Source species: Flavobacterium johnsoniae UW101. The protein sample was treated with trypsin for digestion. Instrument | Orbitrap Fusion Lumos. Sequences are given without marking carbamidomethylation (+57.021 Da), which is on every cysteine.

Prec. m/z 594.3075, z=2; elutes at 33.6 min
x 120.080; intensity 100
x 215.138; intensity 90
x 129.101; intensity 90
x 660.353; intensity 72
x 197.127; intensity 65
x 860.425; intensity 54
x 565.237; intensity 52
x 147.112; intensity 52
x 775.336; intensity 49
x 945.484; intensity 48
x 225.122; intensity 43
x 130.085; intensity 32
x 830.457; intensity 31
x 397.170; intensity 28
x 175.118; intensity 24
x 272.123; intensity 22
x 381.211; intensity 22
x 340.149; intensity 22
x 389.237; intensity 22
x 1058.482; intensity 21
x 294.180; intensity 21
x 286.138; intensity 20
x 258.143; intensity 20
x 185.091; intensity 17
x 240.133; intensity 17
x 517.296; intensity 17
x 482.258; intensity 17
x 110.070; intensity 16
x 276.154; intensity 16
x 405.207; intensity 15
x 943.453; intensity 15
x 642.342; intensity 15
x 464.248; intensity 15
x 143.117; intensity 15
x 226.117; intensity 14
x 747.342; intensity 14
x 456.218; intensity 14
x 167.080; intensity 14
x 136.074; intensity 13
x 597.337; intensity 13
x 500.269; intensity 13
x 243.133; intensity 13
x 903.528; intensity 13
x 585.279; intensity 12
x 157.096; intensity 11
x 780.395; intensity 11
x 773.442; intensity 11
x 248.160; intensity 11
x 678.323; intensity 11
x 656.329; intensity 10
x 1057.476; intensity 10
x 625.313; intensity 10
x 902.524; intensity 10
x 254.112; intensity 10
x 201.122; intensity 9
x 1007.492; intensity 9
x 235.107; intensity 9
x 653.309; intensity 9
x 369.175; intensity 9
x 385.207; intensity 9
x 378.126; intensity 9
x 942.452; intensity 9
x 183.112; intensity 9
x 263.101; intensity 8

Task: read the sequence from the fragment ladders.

For the precursor at m/z 594.3075 in charge state 2+, the neutral mass is 1186.600 Da.

Reading from the C-terminal end, the y series starts at water plus a proton (19.018):
y1 147.112: +128.094 = K
y2 276.154: +129.042 = E
y3 389.237: +113.083 = L/I
y4 517.296: +128.059 = Q
y5 660.353: +143.057 = E(+14.02)
y6 773.442: +113.089 = L/I
y7 830.457: +57.015 = G
y8 945.484: +115.027 = D
Whole peptide (MH+) minus the last y ion: 242.12 = maybe E + L/I, or K + N; order not shown

So far the sequence reads <gap 242.12>DGLE[+14.0157]QLEK, with masses in place of the unread parts. Read L as L or I.

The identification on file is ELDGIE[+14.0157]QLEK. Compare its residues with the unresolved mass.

- EL: calculated 242.127, observed 242.12
Total: 1186.608 Da calculated, 1186.600 Da from the precursor.

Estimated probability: 90%
Matched peaks: 129.101 [y1-H2O] | 130.085 [y1-NH3] | 147.112 [y1] | 215.138 [a2] | 225.122 [b2-H2O] | 243.133 [b2] | 258.143 [y2-H2O] | 276.154 [y2] | 286.138 [int LDG] | 340.149 [b3-H2O] | 385.207 [int IE[+14.0157]Q] | 389.237 [y3] | 397.170 [b4-H2O] | 500.269 [y4-NH3] | 517.296 [y4] | 642.342 [y5-H2O] | 653.309 [b6-H2O] | 660.353 [y5] | 773.442 [y6] | 830.457 [y7] | 945.484 [y8]